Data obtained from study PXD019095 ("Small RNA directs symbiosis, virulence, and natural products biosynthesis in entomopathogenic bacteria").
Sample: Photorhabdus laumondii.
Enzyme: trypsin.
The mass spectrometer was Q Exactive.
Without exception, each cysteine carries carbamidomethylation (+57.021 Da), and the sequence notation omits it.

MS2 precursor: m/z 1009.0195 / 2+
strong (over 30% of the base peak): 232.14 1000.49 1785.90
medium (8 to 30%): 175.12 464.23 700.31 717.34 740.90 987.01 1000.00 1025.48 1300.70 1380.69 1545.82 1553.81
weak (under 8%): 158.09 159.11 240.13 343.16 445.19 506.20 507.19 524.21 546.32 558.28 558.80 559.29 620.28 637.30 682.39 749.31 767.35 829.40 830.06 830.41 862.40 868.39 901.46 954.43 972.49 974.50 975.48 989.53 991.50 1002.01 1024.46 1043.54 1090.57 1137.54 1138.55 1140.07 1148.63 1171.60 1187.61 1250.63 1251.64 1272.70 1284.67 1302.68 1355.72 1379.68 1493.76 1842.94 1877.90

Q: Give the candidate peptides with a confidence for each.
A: GYSRPTAIQAAAIPAAMDGR (confident, 99%)

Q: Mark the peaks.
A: 175.12 [y1+]; 232.14 [y2+]; 620.28 [y6+]; 717.34 [y7+]; 830.41 [y8+]; 901.46 [y9+]; 972.49 [y10+]; 1043.54 [y11+]; 1171.60 [y12+]; 1284.67 [y13+]; 1355.72 [y14+]; 1553.81 [y16+]; 464.23 [b4+]; 974.50 [b9+]; 558.80 [b11++]; 1187.61 [b12+]; 1300.70 [b13+]; 1785.90 [b18+]; 1842.94 [b19+]; 158.09 [y1-NH3+]; 700.31 [y7-NH3+]; 1272.70 [a13+]; 1000.00 [parent-H2O++]; 1000.49 [parent-NH3++]; 240.13 [internal-PAA]

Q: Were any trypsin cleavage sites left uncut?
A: No missed cleavages.

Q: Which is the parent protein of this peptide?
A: ATP-dependent RNA helicase SrmB (srmB, A0A6L9JNU2), residues 23 to 42.

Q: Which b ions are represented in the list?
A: b4, b9, b11, b12, b13, b18 and b19.